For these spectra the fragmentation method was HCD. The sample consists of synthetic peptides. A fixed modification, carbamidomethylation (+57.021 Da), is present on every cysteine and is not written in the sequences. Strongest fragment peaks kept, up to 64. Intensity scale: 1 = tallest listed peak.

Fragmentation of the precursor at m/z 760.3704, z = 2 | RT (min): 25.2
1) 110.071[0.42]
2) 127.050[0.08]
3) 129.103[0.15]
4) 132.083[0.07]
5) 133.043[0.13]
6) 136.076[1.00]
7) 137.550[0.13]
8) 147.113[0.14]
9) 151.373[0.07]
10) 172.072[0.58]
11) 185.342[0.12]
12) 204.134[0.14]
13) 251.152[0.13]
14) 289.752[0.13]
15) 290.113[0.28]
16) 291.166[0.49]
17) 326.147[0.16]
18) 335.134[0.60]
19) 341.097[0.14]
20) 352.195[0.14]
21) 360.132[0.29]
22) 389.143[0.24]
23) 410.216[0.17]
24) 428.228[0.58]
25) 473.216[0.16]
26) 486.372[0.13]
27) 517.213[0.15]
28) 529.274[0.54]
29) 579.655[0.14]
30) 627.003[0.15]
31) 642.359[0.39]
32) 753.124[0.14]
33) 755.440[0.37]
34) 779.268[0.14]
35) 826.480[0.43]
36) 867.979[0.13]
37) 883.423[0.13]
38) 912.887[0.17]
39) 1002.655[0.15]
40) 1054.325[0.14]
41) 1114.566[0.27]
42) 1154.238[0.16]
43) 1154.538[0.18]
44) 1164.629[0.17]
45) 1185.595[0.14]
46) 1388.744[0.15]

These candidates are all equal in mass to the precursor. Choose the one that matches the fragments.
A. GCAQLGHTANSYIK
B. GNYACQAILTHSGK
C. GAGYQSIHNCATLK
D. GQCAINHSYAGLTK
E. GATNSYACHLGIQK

B fits best. Series b and y, matched ions: 1 for A, 12 for B, 1 for C, 1 for D and 2 for E.

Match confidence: 99%
Peak assignments:
imm(H)	110.07
y1-H2O	129.10
imm(C(cam))	133.04
imm(Y)	136.08
y1	147.11
b2	172.07
y2	204.13
y3	291.17
internal THS	326.15
b3	335.13
internal ACQ	360.13
b4-NH3	389.14
y4-H2O	410.22
y4	428.23
internal CQAI	473.22
y5	529.27
y6	642.36
y7	755.44
y8	826.48
y10	1114.57
y11	1185.60